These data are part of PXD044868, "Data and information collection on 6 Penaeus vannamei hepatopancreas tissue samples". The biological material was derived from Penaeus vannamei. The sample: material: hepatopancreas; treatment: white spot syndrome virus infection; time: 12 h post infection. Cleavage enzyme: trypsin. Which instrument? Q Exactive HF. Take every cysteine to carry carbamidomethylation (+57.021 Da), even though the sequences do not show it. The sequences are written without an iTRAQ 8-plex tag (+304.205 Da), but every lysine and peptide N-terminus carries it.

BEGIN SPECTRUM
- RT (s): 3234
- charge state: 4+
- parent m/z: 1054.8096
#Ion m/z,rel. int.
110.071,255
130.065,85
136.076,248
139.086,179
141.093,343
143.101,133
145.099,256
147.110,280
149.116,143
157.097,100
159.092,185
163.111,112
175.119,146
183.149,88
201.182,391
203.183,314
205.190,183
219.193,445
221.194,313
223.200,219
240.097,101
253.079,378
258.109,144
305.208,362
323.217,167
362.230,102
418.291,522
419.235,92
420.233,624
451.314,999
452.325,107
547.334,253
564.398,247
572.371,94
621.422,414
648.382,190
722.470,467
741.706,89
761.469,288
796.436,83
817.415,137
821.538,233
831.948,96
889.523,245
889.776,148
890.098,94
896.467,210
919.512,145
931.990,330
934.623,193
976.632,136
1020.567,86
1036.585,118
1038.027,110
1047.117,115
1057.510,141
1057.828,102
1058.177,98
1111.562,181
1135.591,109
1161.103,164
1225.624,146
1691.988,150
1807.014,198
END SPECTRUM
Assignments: 451.314 (y_1 +K); 564.398 (y_2 +I); 621.422 (y_3 +G); 722.470 (y_4 +T); 821.538 (y_5 +V); 934.623 (y_6 +L); 362.230 (b_1 +G); 572.371 (b_3 +PI); 1036.585 (b_7); 796.436 (b_12++); 831.948 (b_13++ +A); 896.467 (b_14++ +E); 931.990 (b_15++ +A); 1038.027 (b_17++ +PD); 1111.562 (b_18++ +F); 1161.103 (b_19++ +V); 1225.624 (b_20++ +E); 817.415 (b_20+++); 110.071 (immonium H)
Top hit: GPIPTEHFSAIHAEAPDFVEM[Oxidation]SVEQEILVTGIK, almost certain
Monoisotopic mass: 4215.2023 Da | Explained intensity: 33% | Bonds covered: 17 of 32 | Neutral mass: 4215.209 Da